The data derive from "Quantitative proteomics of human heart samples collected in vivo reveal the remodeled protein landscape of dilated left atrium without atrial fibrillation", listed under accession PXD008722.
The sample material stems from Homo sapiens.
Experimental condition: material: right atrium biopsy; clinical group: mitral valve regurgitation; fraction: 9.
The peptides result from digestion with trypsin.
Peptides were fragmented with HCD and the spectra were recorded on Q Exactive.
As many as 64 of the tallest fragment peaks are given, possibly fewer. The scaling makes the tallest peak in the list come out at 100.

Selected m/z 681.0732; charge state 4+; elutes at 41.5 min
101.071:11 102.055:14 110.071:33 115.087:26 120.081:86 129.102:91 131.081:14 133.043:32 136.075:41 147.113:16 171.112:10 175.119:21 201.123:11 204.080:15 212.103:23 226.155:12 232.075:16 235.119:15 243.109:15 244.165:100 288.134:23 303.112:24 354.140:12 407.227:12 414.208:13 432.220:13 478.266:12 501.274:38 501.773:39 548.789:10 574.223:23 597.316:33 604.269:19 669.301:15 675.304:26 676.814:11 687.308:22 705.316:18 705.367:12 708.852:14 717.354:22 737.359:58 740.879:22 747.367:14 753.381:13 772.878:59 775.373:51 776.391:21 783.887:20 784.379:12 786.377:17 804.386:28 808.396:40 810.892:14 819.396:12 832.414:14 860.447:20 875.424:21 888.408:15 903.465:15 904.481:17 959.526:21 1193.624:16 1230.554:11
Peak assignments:
m/z 147.113: y1
m/z 244.165: y2
m/z 407.227: y3
m/z 478.266: y4
m/z 708.852: y13^2
m/z 737.359: y14^2
m/z 772.878: y15^2
m/z 808.396: y16^2
m/z 888.408: y17^2
m/z 705.316: b7
m/z 804.386: b8
m/z 875.424: b9
m/z 129.102: y1-H2O
m/z 226.155: y2-H2O
m/z 740.879: y15-CH4SO^2
m/z 354.140: b4-H2O
m/z 574.223: b6-H2O
m/z 687.308: b7-H2O
m/z 786.377: b8-H2O
m/z 1230.554: b13-H2O
m/z 102.055: a1
m/z 776.391: a8
m/z 676.814: parent-NH3^4
m/z 243.109: int GGQ
m/z 303.112: int AAC[Carbamidomethyl]
m/z 101.071: immonium Q
m/z 110.071: immonium H
m/z 133.043: immonium C(cam)
m/z 136.075: immonium Y
Interpretation: EGGQYGLVAAC[Carbamidomethyl]AAGGQGHAM[Oxidation]IVEAYPK - 90%
Modified residues: carbamidomethylation on C11 and oxidation on M20; Molecular formula: C117H181N33O38S2; Calculated mass: 2720.2687 Da; Precursor error: -1.8 ppm; Explained intensity: 52%; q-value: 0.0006; Species: Homo sapiens